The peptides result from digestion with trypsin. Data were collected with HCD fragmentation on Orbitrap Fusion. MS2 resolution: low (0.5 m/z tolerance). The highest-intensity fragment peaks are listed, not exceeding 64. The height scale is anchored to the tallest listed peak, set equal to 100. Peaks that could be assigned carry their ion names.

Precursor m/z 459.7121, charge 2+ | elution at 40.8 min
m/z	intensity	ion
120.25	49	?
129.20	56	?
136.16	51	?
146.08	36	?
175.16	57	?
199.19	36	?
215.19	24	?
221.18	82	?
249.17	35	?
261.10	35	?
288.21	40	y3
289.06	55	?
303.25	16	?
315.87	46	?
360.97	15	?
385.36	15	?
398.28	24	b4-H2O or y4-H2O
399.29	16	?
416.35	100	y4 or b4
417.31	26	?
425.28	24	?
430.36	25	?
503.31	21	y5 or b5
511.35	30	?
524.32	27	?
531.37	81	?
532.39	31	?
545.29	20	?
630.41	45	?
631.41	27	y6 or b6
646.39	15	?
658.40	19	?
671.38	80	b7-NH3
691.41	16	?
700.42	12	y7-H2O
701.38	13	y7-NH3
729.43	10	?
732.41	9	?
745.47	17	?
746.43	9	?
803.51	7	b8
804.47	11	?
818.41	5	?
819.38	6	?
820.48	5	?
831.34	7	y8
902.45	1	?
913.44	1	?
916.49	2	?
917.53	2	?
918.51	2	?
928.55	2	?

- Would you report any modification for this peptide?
  Negative.

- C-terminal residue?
  The residue is proline (P).

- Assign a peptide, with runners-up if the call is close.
  SLSQSQGDP
Probability: 98%

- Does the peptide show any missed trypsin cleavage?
  Zero missed sites.

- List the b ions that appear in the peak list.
  b8.

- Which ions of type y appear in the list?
  y3 and y8.